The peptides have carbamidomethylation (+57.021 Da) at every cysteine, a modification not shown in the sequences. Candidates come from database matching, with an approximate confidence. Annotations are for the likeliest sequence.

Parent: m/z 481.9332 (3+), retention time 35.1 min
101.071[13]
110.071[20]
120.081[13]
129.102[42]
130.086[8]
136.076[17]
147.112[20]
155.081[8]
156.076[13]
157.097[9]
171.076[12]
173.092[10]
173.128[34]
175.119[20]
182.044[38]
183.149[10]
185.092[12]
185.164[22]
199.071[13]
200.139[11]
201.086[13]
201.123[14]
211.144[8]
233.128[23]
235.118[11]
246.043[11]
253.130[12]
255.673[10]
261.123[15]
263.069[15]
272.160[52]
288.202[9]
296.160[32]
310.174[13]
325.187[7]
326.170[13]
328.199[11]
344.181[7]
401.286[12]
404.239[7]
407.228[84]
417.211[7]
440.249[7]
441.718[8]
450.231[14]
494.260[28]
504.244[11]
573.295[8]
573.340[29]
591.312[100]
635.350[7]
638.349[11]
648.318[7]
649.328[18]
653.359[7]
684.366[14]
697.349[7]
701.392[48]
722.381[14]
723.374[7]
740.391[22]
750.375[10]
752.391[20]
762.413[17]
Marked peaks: 591.312: y5, 407.228: y3, 129.102: y1-H2O, 296.160: y5^2, 494.260: y4, 740.391: b7, 147.112: y1, 136.076: Y immonium, 722.381: b7-H2O, 310.174: y2, 326.170: PLD internal, 101.071: Q immonium, 200.139: b2, 328.199: b3, 130.086: y1-NH3, 635.350: b6-H2O, 653.359: b6
Best candidate: AKQPLDSLPSPYK
Est. probability: 99%
Monoisotopic mass: 1442.7769 Da
Error: +0.6 ppm
Matched intensity: 39%
Backbone bonds with an ion: 9 of 12
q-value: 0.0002
From protein: Protocadherin-like protein (LOC116305383, A0A6P8IZC5)
Position in protein: 1665-1677
Measured neutral mass: 1442.778 Da
Residues whose order the peaks leave open: A1-K2, P4-D6

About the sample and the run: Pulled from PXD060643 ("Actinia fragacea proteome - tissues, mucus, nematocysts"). Organism: Actinia fragacea. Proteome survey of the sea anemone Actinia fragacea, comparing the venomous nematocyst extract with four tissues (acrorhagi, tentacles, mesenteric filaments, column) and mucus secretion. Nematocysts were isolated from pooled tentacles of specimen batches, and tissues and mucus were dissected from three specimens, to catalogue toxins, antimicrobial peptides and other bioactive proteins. Sample conditions: extract: SDT buffer protein extract, trypsin digest. The peptides come from proteins digested with trypsin. The measurements were made on Q Exactive HF.